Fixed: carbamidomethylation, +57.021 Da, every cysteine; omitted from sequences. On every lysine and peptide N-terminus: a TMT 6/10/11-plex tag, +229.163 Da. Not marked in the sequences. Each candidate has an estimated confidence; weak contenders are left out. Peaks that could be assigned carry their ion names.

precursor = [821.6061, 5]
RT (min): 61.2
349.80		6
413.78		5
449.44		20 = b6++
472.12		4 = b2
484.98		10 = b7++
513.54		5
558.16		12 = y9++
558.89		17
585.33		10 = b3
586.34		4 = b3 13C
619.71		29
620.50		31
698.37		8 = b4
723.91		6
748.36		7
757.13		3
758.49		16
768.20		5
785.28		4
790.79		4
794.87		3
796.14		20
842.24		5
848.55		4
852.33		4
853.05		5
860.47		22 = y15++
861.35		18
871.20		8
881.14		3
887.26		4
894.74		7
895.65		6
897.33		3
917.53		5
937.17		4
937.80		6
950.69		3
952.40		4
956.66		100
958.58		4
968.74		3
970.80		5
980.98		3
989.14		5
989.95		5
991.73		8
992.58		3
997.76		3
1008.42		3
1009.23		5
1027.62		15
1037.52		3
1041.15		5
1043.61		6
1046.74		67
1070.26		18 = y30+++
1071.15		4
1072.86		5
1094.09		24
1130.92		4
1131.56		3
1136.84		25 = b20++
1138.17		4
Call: QNLLQAAGNVGQASGELLQQIGESDTDPHFQICASR + a sodium ion in place of a proton (+21.982 Da) (site open)
Confidence in the match: weak, 40%
Observed mass: 4102.994 Da

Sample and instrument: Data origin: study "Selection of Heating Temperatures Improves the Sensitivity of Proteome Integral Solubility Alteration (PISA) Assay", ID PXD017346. The analysed material came from Homo sapiens. The study evaluates how the choice of heating temperatures affects the sensitivity of the proteome integral solubility alteration (PISA) thermal shift assay. Human cell line lysate was treated with a ligand (here 10 mM NAD) or control, heated at selected temperatures (52 and 54 °C), and the soluble fractions were compared by TMT-based quantitative proteomics. Proteins were proteolysed with trypsin. Precursors were fragmented using CID; instrument: Orbitrap Fusion. Fragments were measured at unit resolution, so match them within 0.5 m/z.